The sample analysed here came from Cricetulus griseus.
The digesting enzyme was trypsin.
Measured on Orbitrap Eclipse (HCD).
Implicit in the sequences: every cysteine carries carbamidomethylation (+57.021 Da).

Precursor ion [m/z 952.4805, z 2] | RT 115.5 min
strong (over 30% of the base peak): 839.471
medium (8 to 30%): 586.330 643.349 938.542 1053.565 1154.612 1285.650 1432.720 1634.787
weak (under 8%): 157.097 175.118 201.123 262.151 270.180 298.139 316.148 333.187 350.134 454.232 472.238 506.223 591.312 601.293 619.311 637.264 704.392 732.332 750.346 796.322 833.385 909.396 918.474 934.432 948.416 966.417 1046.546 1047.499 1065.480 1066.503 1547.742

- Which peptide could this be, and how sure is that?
  1. GVLSDFMTDVPVGPGVASR (99%)

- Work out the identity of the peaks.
  839.471: y9, 1154.612: y12, 1285.650: y13, 938.542: y10, 643.349: y7, 1053.565: y11, 1432.720: y14, 1634.787: y16, 586.330: y6, 1547.742: y15, 333.187: y3, 966.417: b9, 270.180: b3, 316.148: internal LSD, 1065.480: b10, 619.311: b6, 750.346: b7, 350.134: internal SDF, 948.416: b9-H2O, 262.151: y2, 175.118: y1, 472.238: b5, 601.293: b6-H2O, 298.139: internal LSD-H2O, 833.385: b8-H2O, 732.332: b7-H2O, 201.123: internal LS, 157.097: b2, 591.312: a6, 454.232: b5-H2O

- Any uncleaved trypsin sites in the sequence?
  There are none.

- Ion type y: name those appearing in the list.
  y1, y2, y3, y6, y7, y9, y10, y11, y12, y13, y14, y15 and y16.